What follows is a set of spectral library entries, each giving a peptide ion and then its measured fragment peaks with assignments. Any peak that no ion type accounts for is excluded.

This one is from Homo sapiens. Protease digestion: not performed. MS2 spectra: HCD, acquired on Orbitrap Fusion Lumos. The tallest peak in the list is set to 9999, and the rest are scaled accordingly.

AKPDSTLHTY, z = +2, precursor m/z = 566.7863
Mz: 933.432, abundance: 9999, ion: y8
Mz: 915.419, abundance: 2099, ion: y8-H2O
Mz: 850.444, abundance: 273, ion: b8
Mz: 836.379, abundance: 738, ion: y7
Mz: 832.428, abundance: 262, ion: b8-H2O
Mz: 818.370, abundance: 327, ion: y7-H2O
Mz: 721.350, abundance: 891, ion: y6
Mz: 703.343, abundance: 325, ion: y6-H2O
Mz: 651.309, abundance: 2061, ion: int(PDSTLH)
Mz: 557.784, abundance: 367, ion: precursor-H2O++
Mz: 533.275, abundance: 270, ion: y4
Mz: 522.761, abundance: 244, ion: y9-H2O++ M+1
Mz: 522.263, abundance: 239, ion: y9-H2O++
Mz: 515.258, abundance: 353, ion: y4-H2O
Mz: 514.248, abundance: 413, ion: int(PDSTL)
Mz: 476.250, abundance: 260, ion: b9++
Mz: 467.220, abundance: 3045, ion: y8++
Mz: 458.213, abundance: 1139, ion: y8-H2O++
Mz: 425.725, abundance: 297, ion: b8++
Mz: 420.187, abundance: 1546, ion: y3
Mz: 412.221, abundance: 223, ion: b4
Mz: 402.176, abundance: 666, ion: y3-H2O
Mz: 283.128, abundance: 662, ion: y2
Mz: 213.087, abundance: 474, ion: int(PD)
Mz: 200.139, abundance: 3438, ion: b2
Mz: 185.092, abundance: 288, ion: int(PD-CO)
Mz: 183.113, abundance: 541, ion: b2-NH3
Mz: 182.081, abundance: 441, ion: y1
Mz: 136.076, abundance: 569, ion: imm(Y)
Mz: 110.071, abundance: 700, ion: imm(H)
Estimated probability: 99%

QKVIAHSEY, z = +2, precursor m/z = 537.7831
Mz: 876.459, abundance: 1156, ion: b8-NH3
Mz: 818.406, abundance: 4302, ion: y7
Mz: 800.394, abundance: 1139, ion: y7-H2O
Mz: 719.334, abundance: 3177, ion: y6
Mz: 701.325, abundance: 631, ion: y6-H2O
Mz: 660.384, abundance: 1494, ion: b6-NH3
Mz: 659.400, abundance: 1283, ion: b6-H2O
Mz: 606.252, abundance: 3392, ion: y5
Mz: 588.240, abundance: 960, ion: y5-H2O
Mz: 535.216, abundance: 2562, ion: y4
Mz: 529.271, abundance: 9239, ion: precursor-NH3++
Mz: 528.776, abundance: 9999, ion: precursor-H2O++
Mz: 522.343, abundance: 491, ion: b5-H2O
Mz: 473.754, abundance: 694, ion: y8++
Mz: 452.288, abundance: 1053, ion: b4-NH3
Mz: 451.305, abundance: 456, ion: b4-H2O
Mz: 438.736, abundance: 1987, ion: b8-NH3++
Mz: 438.241, abundance: 2863, ion: b8-H2O++
Mz: 425.179, abundance: 768, ion: int(AHSE)
Mz: 421.256, abundance: 1011, ion: int(VIAH)
Mz: 373.718, abundance: 975, ion: b7-H2O++
Mz: 356.229, abundance: 578, ion: b3
Mz: 338.220, abundance: 475, ion: b3-H2O
Mz: 330.204, abundance: 1019, ion: b6-H2O++
Mz: 322.187, abundance: 467, ion: int(IAH)
Mz: 293.114, abundance: 1372, ion: y2-H2O
Mz: 240.134, abundance: 3789, ion: b2-NH3
Mz: 239.150, abundance: 2701, ion: b2-H2O
Mz: 225.099, abundance: 427, ion: int(HS)
Mz: 217.082, abundance: 1814, ion: int(SE)
Mz: 209.103, abundance: 1138, ion: int(AH)
Mz: 189.087, abundance: 502, ion: int(SE-CO)
Mz: 182.082, abundance: 2071, ion: y1
Mz: 136.076, abundance: 1141, ion: imm(Y)
Mz: 110.071, abundance: 1739, ion: imm(H)
Estimated probability: 99%

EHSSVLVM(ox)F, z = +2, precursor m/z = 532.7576
Mz: 899.430, abundance: 1202, ion: b8
Mz: 881.419, abundance: 360, ion: b8-H2O
Mz: 835.429, abundance: 353, ion: b8-CH4SO
Mz: 752.394, abundance: 8290, ion: b7
Mz: 734.385, abundance: 2566, ion: b7-H2O
Mz: 724.399, abundance: 980, ion: a7
Mz: 653.326, abundance: 9999, ion: b6
Mz: 647.377, abundance: 182, ion: y6-CH4SO
Mz: 635.315, abundance: 2800, ion: b6-H2O
Mz: 625.331, abundance: 777, ion: a6
Mz: 540.241, abundance: 3498, ion: b5
Mz: 522.231, abundance: 3242, ion: b5-H2O
Mz: 512.247, abundance: 717, ion: a5
Mz: 500.759, abundance: 749, ion: precursor-CH4SO++
Mz: 450.218, abundance: 238, ion: b8++
Mz: 441.173, abundance: 600, ion: b4
Mz: 423.163, abundance: 788, ion: b4-H2O
Mz: 412.190, abundance: 622, ion: y3
Mz: 387.222, abundance: 327, ion: int(SSVL)
Mz: 376.701, abundance: 643, ion: b7++
Mz: 367.695, abundance: 177, ion: b7-H2O++
Mz: 360.195, abundance: 273, ion: int(LVM(ox))
Mz: 354.141, abundance: 556, ion: b3
Mz: 348.192, abundance: 462, ion: y3-CH4SO
Mz: 336.130, abundance: 617, ion: b3-H2O
Mz: 327.166, abundance: 347, ion: b6++
Mz: 313.122, abundance: 6352, ion: y2
Mz: 295.111, abundance: 729, ion: y2-H2O
Mz: 274.140, abundance: 194, ion: int(SSV)
Mz: 267.110, abundance: 1526, ion: b2
Mz: 256.129, abundance: 206, ion: int(SSV-H2O)
Mz: 249.123, abundance: 3762, ion: y2-CH4SO
Mz: 249.099, abundance: 1102, ion: b2-H2O
Mz: 247.111, abundance: 1136, ion: int(VM(ox))
Mz: 225.098, abundance: 220, ion: int(HS)
Mz: 221.092, abundance: 773, ion: b4++
Mz: 213.160, abundance: 175, ion: int(VL)
Mz: 166.086, abundance: 4133, ion: y1
Mz: 120.081, abundance: 3652, ion: imm(F)
Mz: 110.071, abundance: 470, ion: imm(H)
Estimated probability: 99%

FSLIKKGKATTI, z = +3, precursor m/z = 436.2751
Mz: 959.627, abundance: 525, ion: y9
Mz: 941.609, abundance: 262, ion: y9-H2O
Mz: 846.541, abundance: 1711, ion: y8
Mz: 828.531, abundance: 1141, ion: y8-H2O
Mz: 718.447, abundance: 1703, ion: y7
Mz: 700.435, abundance: 233, ion: b6-NH3
Mz: 590.351, abundance: 1150, ion: y6
Mz: 588.361, abundance: 755, ion: b11++
Mz: 580.375, abundance: 4414, ion: y11++
Mz: 579.356, abundance: 418, ion: b11-H2O++
Mz: 537.835, abundance: 169, ion: b10++
Mz: 536.858, abundance: 1402, ion: y10++
Mz: 533.326, abundance: 182, ion: y5
Mz: 527.854, abundance: 191, ion: y10-H2O++
Mz: 480.316, abundance: 1319, ion: y9++
Mz: 478.309, abundance: 166, ion: b9-H2O++
Mz: 471.312, abundance: 431, ion: y9-H2O++
Mz: 442.312, abundance: 155, ion: int(KKGK)
Mz: 423.774, abundance: 995, ion: y8++
Mz: 414.769, abundance: 296, ion: y8-H2O++
Mz: 359.727, abundance: 147, ion: y7++
Mz: 348.192, abundance: 218, ion: b3
Mz: 330.181, abundance: 817, ion: b3-H2O
Mz: 314.207, abundance: 209, ion: int(SLI)
Mz: 257.198, abundance: 341, ion: int(KK)
Mz: 242.186, abundance: 513, ion: int(IK)
Mz: 235.108, abundance: 1019, ion: b2
Mz: 233.150, abundance: 920, ion: y2
Mz: 227.176, abundance: 128, ion: int(LI)
Mz: 217.097, abundance: 197, ion: b2-H2O
Mz: 215.139, abundance: 216, ion: y2-H2O
Mz: 207.113, abundance: 2032, ion: a2
Mz: 203.102, abundance: 250, ion: int(TT)
Mz: 201.124, abundance: 1036, ion: int(SL)
Mz: 199.181, abundance: 728, ion: int(LI-CO)
Mz: 173.129, abundance: 1333, ion: int(SL-CO)
Mz: 132.102, abundance: 1284, ion: y1
Mz: 120.081, abundance: 9999, ion: imm(F)
Estimated probability: 99%

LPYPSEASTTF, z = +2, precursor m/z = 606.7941
Mz: 1047.499, abundance: 969, ion: b10
Mz: 1029.497, abundance: 1442, ion: b10-H2O
Mz: 946.458, abundance: 807, ion: b9
Mz: 928.443, abundance: 3789, ion: b9-H2O
Mz: 845.404, abundance: 1079, ion: b8
Mz: 827.397, abundance: 1345, ion: b8-H2O
Mz: 758.374, abundance: 2428, ion: b7
Mz: 740.358, abundance: 550, ion: b7-H2O
Mz: 687.333, abundance: 2436, ion: b6
Mz: 645.289, abundance: 1009, ion: int(PYPSEA)
Mz: 574.252, abundance: 652, ion: int(PYPSE)
Mz: 472.204, abundance: 818, ion: int(PSEAS)
Mz: 385.172, abundance: 1804, ion: int(PSEA)
Mz: 374.207, abundance: 985, ion: b3
Mz: 267.134, abundance: 4138, ion: y2
Mz: 249.123, abundance: 634, ion: y2-H2O
Mz: 211.144, abundance: 1976, ion: b2
Mz: 183.149, abundance: 1182, ion: a2
Mz: 166.086, abundance: 8228, ion: y1
Mz: 136.076, abundance: 4066, ion: imm(Y)
Mz: 120.081, abundance: 9999, ion: imm(F)
Estimated probability: 99%